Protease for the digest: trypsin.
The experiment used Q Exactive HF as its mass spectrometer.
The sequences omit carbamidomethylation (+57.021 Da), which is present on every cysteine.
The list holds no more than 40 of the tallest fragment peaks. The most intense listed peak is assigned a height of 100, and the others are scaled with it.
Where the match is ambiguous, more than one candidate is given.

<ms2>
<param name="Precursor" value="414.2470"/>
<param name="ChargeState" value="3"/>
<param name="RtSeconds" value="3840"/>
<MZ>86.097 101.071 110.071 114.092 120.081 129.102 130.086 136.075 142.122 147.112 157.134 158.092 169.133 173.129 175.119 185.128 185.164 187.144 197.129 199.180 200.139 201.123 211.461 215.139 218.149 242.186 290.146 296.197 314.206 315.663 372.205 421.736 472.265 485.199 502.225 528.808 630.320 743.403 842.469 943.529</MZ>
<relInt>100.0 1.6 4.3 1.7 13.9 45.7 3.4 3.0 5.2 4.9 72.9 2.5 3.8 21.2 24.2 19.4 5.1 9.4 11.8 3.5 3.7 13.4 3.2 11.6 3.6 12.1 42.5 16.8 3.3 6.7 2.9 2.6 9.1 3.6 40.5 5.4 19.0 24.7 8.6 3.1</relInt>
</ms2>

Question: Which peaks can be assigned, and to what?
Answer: 175.119 [y1+ +R], 290.146 [y2+ +D], 502.225 [y4+ +PD], 630.320 [y5+ +K], 315.663 [y5++], 743.403 [y6+ +L], 372.205 [y6++], 842.469 [y7+ +V], 421.736 [y7++], 943.529 [y8+ +T], 472.265 [y8++], 528.808 [y9++ +L], 185.128 [b2+ +AI], 158.092 [y1-NH3+], 485.199 [y4-NH3+], 157.134 [a2+], 173.129 [int TV-CO], 187.144 [int LT-CO], 197.129 [int LT-H2O], 201.123 [int TV], 215.139 [int LT], 242.186 [int LK], 296.197 [int LTV-H2O], 314.206 [int LTV], 86.097 [Imm-L/I]

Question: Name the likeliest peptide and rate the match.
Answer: AILTVLKPDDR, 99%

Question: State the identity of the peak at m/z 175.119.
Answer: It is y1+ at m/z 175.119: the last residue (R), charge 1+.

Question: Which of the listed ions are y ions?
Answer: y1, y2, y4, y5, y6, y7, y8 and y9.

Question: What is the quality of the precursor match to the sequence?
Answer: The calculated m/z is 414.2468, so the error is +0.4 ppm.